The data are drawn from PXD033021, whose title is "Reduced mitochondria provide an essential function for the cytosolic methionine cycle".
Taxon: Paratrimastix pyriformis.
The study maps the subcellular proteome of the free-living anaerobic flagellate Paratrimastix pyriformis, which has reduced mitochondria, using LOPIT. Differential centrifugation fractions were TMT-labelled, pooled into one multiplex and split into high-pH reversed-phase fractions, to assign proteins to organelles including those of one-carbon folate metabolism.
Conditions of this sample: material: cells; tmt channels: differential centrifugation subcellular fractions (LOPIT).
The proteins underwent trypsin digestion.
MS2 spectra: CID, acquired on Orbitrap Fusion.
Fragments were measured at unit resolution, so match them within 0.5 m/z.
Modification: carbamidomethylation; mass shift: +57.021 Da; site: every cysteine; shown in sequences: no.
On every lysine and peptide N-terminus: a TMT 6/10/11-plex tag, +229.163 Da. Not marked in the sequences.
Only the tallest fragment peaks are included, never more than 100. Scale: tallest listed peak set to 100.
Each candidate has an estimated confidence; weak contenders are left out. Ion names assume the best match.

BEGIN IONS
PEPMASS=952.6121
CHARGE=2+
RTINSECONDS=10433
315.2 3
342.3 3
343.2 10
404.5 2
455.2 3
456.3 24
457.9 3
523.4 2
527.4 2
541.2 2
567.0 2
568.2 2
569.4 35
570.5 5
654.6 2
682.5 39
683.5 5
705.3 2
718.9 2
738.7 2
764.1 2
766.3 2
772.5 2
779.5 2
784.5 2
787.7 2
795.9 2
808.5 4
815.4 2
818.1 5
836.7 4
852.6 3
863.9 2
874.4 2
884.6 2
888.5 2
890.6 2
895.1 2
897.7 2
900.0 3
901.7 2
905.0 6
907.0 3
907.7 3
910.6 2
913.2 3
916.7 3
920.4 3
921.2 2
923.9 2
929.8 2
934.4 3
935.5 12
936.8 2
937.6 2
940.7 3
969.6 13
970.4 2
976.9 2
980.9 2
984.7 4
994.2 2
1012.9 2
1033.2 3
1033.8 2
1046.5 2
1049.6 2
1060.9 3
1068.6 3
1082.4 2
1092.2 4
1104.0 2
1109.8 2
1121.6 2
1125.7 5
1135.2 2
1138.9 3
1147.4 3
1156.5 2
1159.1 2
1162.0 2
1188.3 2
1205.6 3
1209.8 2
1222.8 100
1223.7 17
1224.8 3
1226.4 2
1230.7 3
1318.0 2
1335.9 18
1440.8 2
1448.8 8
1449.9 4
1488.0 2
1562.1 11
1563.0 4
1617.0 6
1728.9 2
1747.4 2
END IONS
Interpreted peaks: 315.2: a1; 343.2: b1; 456.3: b2; 569.4: b3; 570.5: b3 13C; 682.5: b4; 683.5: b4 13C; 779.5: b5; 808.5: a6; 836.7: b6; 907.7: a7; 935.5: b7; 969.6: y8; 1068.6: y9; 1125.7: y10; 1205.6: y11-NH3; 1222.8: y11; 1223.7: y11 13C; 1335.9: y12; 1448.8: y13; 1449.9: y13 13C; 1562.1: y14; 1563.0: y14 13C; 1617.0: b13
Interpretation: IILLPGVPTLLQEIR, secure, 99%
Modified residues: only the fixed ones
Monoisotopic mass: 1903.2073 Da
Precursor error: +1.2 ppm
Neutral mass: 1903.210 Da